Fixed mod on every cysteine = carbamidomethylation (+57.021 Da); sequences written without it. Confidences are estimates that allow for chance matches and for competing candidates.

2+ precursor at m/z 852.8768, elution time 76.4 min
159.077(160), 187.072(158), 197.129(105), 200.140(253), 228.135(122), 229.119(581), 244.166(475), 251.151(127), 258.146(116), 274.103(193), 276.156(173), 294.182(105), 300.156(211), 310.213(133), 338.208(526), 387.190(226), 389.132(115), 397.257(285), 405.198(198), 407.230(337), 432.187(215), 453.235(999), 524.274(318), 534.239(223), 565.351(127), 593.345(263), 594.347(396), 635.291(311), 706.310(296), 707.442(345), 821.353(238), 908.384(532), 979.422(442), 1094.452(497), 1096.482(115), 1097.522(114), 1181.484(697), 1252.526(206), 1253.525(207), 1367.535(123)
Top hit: (pyro)-QLLDASDASDATEEEK (high, 99%)
Modifications: cyclisation to pyroglutamate on the N-terminus | Formula: C69H109N17O33 | Theoretical neutral mass: 1703.7374 Da | Error: +1.0 ppm | Matched intensity: 68% | Backbone bonds with an ion: 11 of 15 | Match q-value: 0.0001 | Measured neutral mass: 1703.739 Da
Assigned peaks:
159.077(160) = internal AS, 187.072(158) = internal DA, 197.129(105) = a2, 200.140(253) = n/a, 228.135(122) = n/a, 229.119(581) = internal LD, 244.166(475) = n/a, 251.151(127) = n/a, 258.146(116) = y2-H2O, 274.103(193) = internal DAS, 276.156(173) = y2, 294.182(105) = n/a, 300.156(211) = internal LDA, 310.213(133) = a3, 338.208(526) = b3, 387.190(226) = y3-H2O, 389.132(115) = internal DASD, 397.257(285) = n/a, 405.198(198) = y3, 407.230(337) = n/a, 432.187(215) = n/a, 453.235(999) = b4, 524.274(318) = b5, 534.239(223) = y4, 565.351(127) = n/a, 593.345(263) = n/a, 594.347(396) = n/a, 635.291(311) = y5, 706.310(296) = n/a, 707.442(345) = n/a, 821.353(238) = y7, 908.384(532) = y8, 979.422(442) = y9, 1094.452(497) = y10, 1096.482(115) = n/a, 1097.522(114) = n/a, 1181.484(697) = y11, 1252.526(206) = y12, 1253.525(207) = y12 13C, 1367.535(123) = y13

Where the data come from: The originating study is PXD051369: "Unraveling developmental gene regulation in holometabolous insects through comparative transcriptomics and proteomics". The sample comes from Bombyx mori. Experimental condition: material: whole animal; time: egg, freshly laid (white); stage: egg. Proteins were digested with trypsin. Acquired on Orbitrap Exploris 480 with HCD.